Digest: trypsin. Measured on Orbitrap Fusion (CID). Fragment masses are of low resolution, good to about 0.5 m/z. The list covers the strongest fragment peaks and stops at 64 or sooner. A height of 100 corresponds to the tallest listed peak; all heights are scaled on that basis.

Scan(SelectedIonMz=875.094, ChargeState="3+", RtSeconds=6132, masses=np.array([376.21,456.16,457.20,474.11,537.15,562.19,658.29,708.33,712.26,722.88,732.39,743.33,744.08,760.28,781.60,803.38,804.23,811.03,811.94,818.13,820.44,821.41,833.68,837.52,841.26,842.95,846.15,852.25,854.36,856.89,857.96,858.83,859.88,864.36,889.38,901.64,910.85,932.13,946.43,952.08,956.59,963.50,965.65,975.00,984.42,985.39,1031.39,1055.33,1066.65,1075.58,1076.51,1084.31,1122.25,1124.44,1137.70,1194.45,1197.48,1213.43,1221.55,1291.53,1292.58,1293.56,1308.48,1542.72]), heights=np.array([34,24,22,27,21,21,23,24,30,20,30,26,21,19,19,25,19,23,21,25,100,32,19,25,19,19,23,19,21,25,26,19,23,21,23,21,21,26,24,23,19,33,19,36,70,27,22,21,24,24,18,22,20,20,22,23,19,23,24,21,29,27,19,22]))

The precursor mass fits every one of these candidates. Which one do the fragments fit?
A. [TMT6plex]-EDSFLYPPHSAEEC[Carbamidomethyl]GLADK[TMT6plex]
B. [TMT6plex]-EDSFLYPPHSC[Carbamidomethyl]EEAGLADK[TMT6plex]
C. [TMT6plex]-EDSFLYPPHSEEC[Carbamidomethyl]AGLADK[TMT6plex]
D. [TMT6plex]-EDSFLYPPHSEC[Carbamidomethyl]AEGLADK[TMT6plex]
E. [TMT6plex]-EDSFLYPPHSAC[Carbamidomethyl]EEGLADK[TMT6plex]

Answer: B
Series b and y, matched ions: 20 for A, 25 for B, 23 for C, 22 for D and 20 for E.

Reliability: firm
Identified fragments: 820.44 y13^2; 984.42 b6; 975.00 b15^2; 376.21 y1; 732.39 y5; 474.11 b2; 985.39 b6 iso1; 837.52 b12-H2O^2; 803.38 y6; 1075.58 y17^2; 1221.55 y9; 456.16 b2-H2O; 708.33 b4; 946.43 b14^2; 658.29 b9^2 or y4-NH3; 1031.39 b16^2; 1542.72 y12; 910.85 b13^2; 562.19 y3; 1291.53 y10-NH3; 1308.48 y10